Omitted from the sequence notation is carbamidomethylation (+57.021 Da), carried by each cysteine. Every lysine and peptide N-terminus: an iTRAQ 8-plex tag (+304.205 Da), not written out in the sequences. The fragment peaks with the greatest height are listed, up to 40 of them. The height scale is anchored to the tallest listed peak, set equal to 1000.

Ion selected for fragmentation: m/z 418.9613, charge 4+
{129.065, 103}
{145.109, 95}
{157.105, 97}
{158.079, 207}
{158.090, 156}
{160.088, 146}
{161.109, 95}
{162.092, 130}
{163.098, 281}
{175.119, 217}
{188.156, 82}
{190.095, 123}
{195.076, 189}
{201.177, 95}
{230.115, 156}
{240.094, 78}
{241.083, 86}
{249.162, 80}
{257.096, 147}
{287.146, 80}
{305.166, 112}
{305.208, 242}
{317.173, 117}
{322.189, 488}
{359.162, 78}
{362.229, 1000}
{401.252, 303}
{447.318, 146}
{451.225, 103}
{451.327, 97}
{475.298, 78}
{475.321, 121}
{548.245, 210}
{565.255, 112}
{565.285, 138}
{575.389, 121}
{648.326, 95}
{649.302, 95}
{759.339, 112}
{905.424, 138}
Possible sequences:
1) GITQEQM[Oxidation]NEFR - 0.90
2) GISQEQM[Oxidation]QEFR - 0.10
The evidence is split between these peptides.
Chemical formula: C63[13C]7H113N20[15N]O24S
Error: -1.9 ppm
Backbone bonds with an ion: 5 of 10
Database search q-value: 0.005
From protein: Actinin alpha 2 (ACTN2, A0ABI7XGL5)
Taxon: Felis catus
Measured neutral mass: 1671.816 Da
Peak labels under the best match:
{129.065, 103} "?"
{145.109, 95} "?"
{157.105, 97} "?"
{158.079, 207} "?"
{158.090, 156} "y(1)-NH3"
{160.088, 146} "?"
{161.109, 95} "?"
{162.092, 130} "?"
{163.098, 281} "?"
{175.119, 217} "y(1)"
{188.156, 82} "?"
{190.095, 123} "?"
{195.076, 189} "?"
{201.177, 95} "?"
{230.115, 156} "?"
{240.094, 78} "?"
{241.083, 86} "?"
{249.162, 80} "?"
{257.096, 147} "?"
{287.146, 80} "?"
{305.166, 112} "y(2)-NH3"
{305.208, 242} "?"
{317.173, 117} "?"
{322.189, 488} "y(2)"
{359.162, 78} "?"
{362.229, 1000} "b(1)"
{401.252, 303} "?"
{447.318, 146} "a(2)"
{451.225, 103} "y(3)"
{451.327, 97} "?"
{475.298, 78} "?"
{475.321, 121} "b(2)"
{548.245, 210} "y(4)-NH3"
{565.255, 112} "?"
{565.285, 138} "?"
{575.389, 121} "?"
{648.326, 95} "?"
{649.302, 95} "?"
{759.339, 112} "?"
{905.424, 138} "?"

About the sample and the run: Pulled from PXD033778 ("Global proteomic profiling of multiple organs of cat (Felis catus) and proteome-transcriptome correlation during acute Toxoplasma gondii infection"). The sample originates from Felis catus. Recorded for this sample: time: 7 days post-infection. Protein digestion was performed with trypsin. Instrument of acquisition: TripleTOF 5600.